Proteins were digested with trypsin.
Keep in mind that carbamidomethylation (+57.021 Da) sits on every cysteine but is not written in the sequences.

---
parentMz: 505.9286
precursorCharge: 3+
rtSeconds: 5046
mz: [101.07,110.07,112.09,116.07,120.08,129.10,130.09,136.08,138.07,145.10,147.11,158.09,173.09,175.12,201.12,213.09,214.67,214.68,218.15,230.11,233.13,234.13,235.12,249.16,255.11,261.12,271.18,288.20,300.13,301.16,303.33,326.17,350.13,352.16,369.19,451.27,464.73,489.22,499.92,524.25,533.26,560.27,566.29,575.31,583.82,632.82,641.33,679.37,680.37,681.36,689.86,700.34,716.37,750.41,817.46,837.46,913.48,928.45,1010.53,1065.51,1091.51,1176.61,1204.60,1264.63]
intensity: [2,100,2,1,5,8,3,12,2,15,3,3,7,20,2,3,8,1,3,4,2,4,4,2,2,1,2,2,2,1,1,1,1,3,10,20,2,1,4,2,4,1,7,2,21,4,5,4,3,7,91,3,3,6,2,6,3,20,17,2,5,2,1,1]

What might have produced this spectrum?
HPDRPYALDYIR (high, 99%)

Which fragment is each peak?
175.12 is y1 +R, 288.20 is y2 +I, 451.27 is y3 +Y, 566.29 is y4 +D, 679.37 is y5 +L, 750.41 is y6 +A, 913.48 is y7 +Y, 1010.53 is y8 +P, 583.82 is y9++ +R, 641.33 is y10++ +D, 689.86 is y11++ +P, 235.12 is b2 +HP, 1065.51 is b9, 533.26 is b9++, 158.09 is y1-NH3, 271.18 is y2-NH3, 575.31 is y9-NH3++, 1264.63 is y10-NH3, 632.82 is y10-NH3++, 489.22 is b4-NH3, 524.25 is b9-H2O++, 499.92 is precursor-H2O+++, 213.09 is int(PD), 233.13 is int(PY-CO), 261.12 is int(PY), 369.19 is int(PDR), 560.27 is int(PYALD), 700.34 is int(PDRPYA), 110.07 is immonium H, 112.09 is immonium R-NH3, 136.08 is immonium Y